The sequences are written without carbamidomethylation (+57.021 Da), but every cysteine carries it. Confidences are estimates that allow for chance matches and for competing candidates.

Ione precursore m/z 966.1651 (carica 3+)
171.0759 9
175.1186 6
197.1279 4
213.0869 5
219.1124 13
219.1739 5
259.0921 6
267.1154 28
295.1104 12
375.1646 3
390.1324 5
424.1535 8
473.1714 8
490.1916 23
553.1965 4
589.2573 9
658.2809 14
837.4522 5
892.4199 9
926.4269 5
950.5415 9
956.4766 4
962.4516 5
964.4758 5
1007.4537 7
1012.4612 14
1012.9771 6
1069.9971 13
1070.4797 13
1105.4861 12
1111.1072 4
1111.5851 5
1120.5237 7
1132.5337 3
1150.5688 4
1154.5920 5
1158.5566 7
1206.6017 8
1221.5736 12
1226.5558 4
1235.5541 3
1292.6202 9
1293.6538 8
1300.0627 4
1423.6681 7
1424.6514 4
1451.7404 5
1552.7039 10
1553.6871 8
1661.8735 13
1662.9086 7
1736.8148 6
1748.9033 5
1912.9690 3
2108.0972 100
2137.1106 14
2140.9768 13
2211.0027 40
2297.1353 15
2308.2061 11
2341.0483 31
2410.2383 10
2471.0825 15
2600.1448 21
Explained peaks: {"175.1186": "y1+", "375.1646": "b3+", "473.1714": "b4-NH3+", "490.1916": "b4+", "589.2573": "b5+", "658.2809": "b6-H2O+", "837.4522": "y8+", "950.5415": "y9+", "956.4766": "y18++", "1111.1072": "y21++", "1154.5920": "y22++", "1293.6538": "y12+", "1451.7404": "y14+", "1661.8735": "y16+", "1748.9033": "y17+", "2108.0972": "y20+", "2308.2061": "y22+"}
Best hit: (+26)-QGYDVSIPVYSPLSAEVDLPEKGPGPR
Confidence: 40%
Precursor neutral mass: 2895.473 Da

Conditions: Organism: Homo sapiens. Observational proteomic study comparing podocyte proteins in laser-microdissected glomeruli from kidney biopsies of adults with minimal change disease and primary focal segmental glomerulosclerosis against membranous nephropathy (proteinuric control) and time-zero kidney transplant biopsies (nonproteinuric control). Each case was processed and analysed separately by label-free LC-MS/MS. Recorded for this sample: material: kidney glomeruli (laser-microdissected, FFPE biopsy); clinical group: membranous nephropathy. Peptides were generated by digestion with trypsin. Measurements were performed with Q Exactive as the instrument.